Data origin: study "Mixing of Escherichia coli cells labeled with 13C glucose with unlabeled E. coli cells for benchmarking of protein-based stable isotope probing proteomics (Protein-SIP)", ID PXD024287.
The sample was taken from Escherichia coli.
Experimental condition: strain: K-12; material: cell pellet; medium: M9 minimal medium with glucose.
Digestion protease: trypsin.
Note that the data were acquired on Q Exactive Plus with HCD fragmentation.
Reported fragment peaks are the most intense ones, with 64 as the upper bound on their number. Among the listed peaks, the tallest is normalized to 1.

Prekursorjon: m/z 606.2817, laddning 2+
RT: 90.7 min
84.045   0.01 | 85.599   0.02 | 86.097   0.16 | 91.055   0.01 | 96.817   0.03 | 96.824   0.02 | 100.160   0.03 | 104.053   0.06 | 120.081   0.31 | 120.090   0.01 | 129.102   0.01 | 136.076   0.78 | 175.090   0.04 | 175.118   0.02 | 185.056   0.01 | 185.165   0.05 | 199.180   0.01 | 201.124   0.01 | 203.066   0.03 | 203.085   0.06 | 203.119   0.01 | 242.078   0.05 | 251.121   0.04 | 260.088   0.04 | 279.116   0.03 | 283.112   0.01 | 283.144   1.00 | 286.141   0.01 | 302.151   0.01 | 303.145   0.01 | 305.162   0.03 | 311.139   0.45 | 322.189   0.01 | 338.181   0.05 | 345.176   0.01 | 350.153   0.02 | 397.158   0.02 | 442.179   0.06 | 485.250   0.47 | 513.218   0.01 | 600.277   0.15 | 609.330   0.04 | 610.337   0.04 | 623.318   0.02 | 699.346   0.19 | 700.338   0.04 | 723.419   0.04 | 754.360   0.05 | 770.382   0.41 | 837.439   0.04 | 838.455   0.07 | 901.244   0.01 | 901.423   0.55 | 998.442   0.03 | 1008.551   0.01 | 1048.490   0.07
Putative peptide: YFMAVDYRF
Estimated confidence: 0.99
Modifications: none | Chemical formula: C59H78N12O14S | Precursor error: +0.6 ppm | Intensity explained: 83% | Bond coverage: 7 of 8 | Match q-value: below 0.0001 | Species: Escherichia coli | Neutral mass: 1210.549 Da
Assigned peaks:
ion	m/z
a2	283.144
imm. Y	136.076
y7	901.423
y3	485.250
b2	311.139
y6	770.382
imm. F	120.081
y5	699.346
y4	600.277
y8	1048.490
int. MA	203.085
imm. M	104.053
b3	442.179
int. FM-CO	251.121
int. MA-CO	175.090
int. FM	279.116
y2-NH3	305.162
int. FMA	350.153
y2	322.189
int. AVD	286.141
b4	513.218
int. MAV	302.151